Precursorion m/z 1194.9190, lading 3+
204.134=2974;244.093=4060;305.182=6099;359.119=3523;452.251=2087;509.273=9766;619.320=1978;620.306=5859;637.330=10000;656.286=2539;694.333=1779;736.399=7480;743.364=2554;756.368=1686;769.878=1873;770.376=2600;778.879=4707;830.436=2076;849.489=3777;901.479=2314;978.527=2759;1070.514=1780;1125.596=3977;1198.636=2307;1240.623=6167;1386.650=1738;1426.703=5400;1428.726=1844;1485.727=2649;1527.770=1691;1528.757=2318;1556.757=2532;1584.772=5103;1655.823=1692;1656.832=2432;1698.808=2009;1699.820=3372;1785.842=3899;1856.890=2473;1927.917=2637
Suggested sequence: NEDPTVGTK(cam)ATSAGVAVAASNGTWDFELVQGFTGK
Match confidence: 70%
Neutral mass: 3581.735 Da
Interpreted peaks:
204.134=2974 "y2";244.093=4060 "b2";305.182=6099 "y3";359.119=3523 "b3";452.251=2087 "y4";509.273=9766 "y5";619.320=1978 "y6-H2O";620.306=5859 "y6-NH3";637.330=10000 "y6";656.286=2539 "b6";694.333=1779 "?";736.399=7480 "y7";743.364=2554 "b15^2+";756.368=1686 "?";769.878=1873 "b16-H2O^2+";770.376=2600 "b16-NH3^2+";778.879=4707 "b16^2+";830.436=2076 "?";849.489=3777 "y8";901.479=2314 "?";978.527=2759 "y9";1070.514=1780 "b10";1125.596=3977 "y10";1198.636=2307 "?";1240.623=6167 "y11";1386.650=1738 "b14";1426.703=5400 "y12";1428.726=1844 "?";1485.727=2649 "b15";1527.770=1691 "?";1528.757=2318 "a16";1556.757=2532 "b16";1584.772=5103 "y14";1655.823=1692 "b17";1656.832=2432 "b17 isotope";1698.808=2009 "y15";1699.820=3372 "y15 isotope";1785.842=3899 "y16";1856.890=2473 "y17";1927.917=2637 "y18"

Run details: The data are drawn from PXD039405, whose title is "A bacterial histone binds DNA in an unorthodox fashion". The sample: organism: Bdellovibrio bacteriovorus; material: cells; extract: whole cell extract; method: Q Exactive, HCD, 120 min gradient. Protease: trypsin. Ion dissociation was performed by HCD.